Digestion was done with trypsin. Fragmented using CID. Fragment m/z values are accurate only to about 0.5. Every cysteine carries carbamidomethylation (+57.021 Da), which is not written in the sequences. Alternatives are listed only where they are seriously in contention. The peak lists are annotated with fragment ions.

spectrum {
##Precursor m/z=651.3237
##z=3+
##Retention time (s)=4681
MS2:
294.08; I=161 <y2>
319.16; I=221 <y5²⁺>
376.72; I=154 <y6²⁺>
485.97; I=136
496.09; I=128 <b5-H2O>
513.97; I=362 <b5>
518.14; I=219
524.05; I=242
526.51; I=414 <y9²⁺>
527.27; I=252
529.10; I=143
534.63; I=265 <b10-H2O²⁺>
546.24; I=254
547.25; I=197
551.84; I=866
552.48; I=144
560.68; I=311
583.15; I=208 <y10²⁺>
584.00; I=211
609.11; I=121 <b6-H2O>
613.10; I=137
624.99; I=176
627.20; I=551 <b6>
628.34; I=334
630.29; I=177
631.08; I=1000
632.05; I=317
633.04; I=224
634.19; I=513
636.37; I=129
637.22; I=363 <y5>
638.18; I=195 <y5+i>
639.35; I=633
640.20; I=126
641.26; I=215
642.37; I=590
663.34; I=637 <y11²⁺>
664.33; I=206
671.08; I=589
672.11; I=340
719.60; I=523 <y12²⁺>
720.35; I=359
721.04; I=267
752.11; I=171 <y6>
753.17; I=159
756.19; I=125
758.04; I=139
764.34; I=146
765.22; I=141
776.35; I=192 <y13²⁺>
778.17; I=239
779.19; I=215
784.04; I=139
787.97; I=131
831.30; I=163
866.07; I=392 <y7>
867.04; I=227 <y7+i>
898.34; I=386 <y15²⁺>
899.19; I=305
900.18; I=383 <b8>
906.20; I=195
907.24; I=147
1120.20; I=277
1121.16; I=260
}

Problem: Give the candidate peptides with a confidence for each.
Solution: GVDEILCISVNDPFVM[+15.9949]K (99%)

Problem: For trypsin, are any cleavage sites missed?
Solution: Count: 0.

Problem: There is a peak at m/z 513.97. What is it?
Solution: m/z 513.97 is b5: the first 5 residues (GVDEI), charge 1+.

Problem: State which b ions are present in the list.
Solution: b5, b6 and b8.

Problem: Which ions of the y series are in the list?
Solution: y2, y5, y6, y7, y9, y10, y11, y12, y13 and y15.